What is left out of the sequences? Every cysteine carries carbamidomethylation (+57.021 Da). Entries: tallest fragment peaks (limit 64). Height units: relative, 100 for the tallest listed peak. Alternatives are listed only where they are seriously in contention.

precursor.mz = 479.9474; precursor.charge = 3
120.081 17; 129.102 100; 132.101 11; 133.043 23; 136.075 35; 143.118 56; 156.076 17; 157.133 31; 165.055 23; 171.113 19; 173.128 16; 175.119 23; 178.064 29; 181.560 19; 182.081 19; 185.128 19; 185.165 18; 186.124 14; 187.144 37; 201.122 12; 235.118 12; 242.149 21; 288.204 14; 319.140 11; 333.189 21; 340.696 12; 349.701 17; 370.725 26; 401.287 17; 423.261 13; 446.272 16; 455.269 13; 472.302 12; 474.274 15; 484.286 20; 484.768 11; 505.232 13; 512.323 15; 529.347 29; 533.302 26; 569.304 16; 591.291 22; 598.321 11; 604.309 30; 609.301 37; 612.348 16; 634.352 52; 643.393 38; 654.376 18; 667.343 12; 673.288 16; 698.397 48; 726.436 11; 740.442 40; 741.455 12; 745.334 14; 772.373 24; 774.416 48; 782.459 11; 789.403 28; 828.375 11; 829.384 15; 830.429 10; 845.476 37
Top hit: QRGLKDPNQLIR (confidence 0.99)
Chemical formula: C61H108N22O18; Calculated mass: 1436.8212 Da; Error: -0.6 ppm; Matched intensity: 21%; Bonds covered: 7 of 11; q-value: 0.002; Precursor neutral mass: 1436.820 Da; Cleavage: one end was not made by the enzyme; Residues the ladder does not order: Q1-L4, K5-D6
Peak assignments:
120.081 17 (unassigned); 129.102 100 (unassigned); 132.101 11 (unassigned); 133.043 23 (unassigned); 136.075 35 (unassigned); 143.118 56 (unassigned); 156.076 17 (unassigned); 157.133 31 (unassigned); 165.055 23 (unassigned); 171.113 19 (unassigned); 173.128 16 (unassigned); 175.119 23 (y1); 178.064 29 (unassigned); 181.560 19 (unassigned); 182.081 19 (unassigned); 185.128 19 (unassigned); 185.165 18 (unassigned); 186.124 14 (unassigned); 187.144 37 (unassigned); 201.122 12 (unassigned); 235.118 12 (unassigned); 242.149 21 (unassigned); 288.204 14 (y2); 319.140 11 (unassigned); 333.189 21 (unassigned); 340.696 12 (b6-H2O 2+); 349.701 17 (b6 2+); 370.725 26 (y6 2+); 401.287 17 (y3); 423.261 13 (unassigned); 446.272 16 (unassigned); 455.269 13 (b4); 472.302 12 (unassigned); 474.274 15 (parent-NH3 3+); 484.286 20 (unassigned); 484.768 11 (unassigned); 505.232 13 (unassigned); 512.323 15 (y4-NH3); 529.347 29 (y4); 533.302 26 (unassigned); 569.304 16 (unassigned); 591.291 22 (unassigned); 598.321 11 (unassigned); 604.309 30 (unassigned); 609.301 37 (unassigned); 612.348 16 (unassigned); 634.352 52 (unassigned); 643.393 38 (y5); 654.376 18 (unassigned); 667.343 12 (unassigned); 673.288 16 (unassigned); 698.397 48 (b6); 726.436 11 (unassigned); 740.442 40 (y6); 741.455 12 (unassigned); 745.334 14 (unassigned); 772.373 24 (unassigned); 774.416 48 (unassigned); 782.459 11 (unassigned); 789.403 28 (unassigned); 828.375 11 (unassigned); 829.384 15 (unassigned); 830.429 10 (unassigned); 845.476 37 (unassigned)

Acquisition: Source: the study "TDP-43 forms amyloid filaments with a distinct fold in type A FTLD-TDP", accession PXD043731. The sample was sourced from Homo sapiens. The protease here was chymotrypsin. Mass spectrometer: Orbitrap Eclipse. Fragmentation method: HCD.